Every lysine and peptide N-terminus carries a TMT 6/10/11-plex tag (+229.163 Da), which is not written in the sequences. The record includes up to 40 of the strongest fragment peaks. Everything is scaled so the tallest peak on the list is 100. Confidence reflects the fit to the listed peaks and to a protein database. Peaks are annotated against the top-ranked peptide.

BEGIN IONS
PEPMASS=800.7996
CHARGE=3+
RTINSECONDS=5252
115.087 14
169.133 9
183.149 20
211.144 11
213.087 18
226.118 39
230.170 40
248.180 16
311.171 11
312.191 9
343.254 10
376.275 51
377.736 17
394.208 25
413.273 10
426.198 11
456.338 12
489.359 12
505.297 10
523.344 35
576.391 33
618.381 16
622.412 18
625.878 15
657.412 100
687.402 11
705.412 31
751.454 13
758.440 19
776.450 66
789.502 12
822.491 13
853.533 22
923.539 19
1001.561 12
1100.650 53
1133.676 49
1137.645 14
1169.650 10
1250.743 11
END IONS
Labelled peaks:
230.170 cleaved tag
376.275 y1
426.198 internal PDVN
489.359 y2
505.297 b3
576.391 y3
618.381 b4
687.402 b5-H2O
705.412 b5
758.440 b6-H2O
776.450 b6
789.502 y5
1001.561 b8
1169.650 b10-H2O
Potential peptides:
1. AFGISAPQVSIPDVNVSLK, probability 99%
Formula: C104[13C]8H184N24[15N]2O31; Monoisotopic mass: 2399.3830 Da; Precursor error: -2.5 ppm; Intensity explained: 36%; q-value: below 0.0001; Source protein: AHNAK nucleoprotein (AHNAK, A0A3Q2HJF2); Observed mass: 2399.377 Da; Order not shown by the fragments: A1-G3, P7-Q8, V9-V14, N15-V16

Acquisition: Derived from Equus caballus. The study asks which molecular changes drive myofibrillar myopathy (MFM) in Warmblood horses. Gluteus medius biopsies from 5 MFM and 4 control Warmblood horses were profiled by TMT10 quantitative proteomics alongside a separate mRNA-seq dataset. Recorded for this sample: strain: Warmblood; material: gluteus medius muscle; mixed groups: myofibrillar myopathy and control horses in one TMT10 set; extract: RIPA buffer protein extract, tryptic peptides. Protease for the digest: trypsin. Source instrument: Q Exactive HF.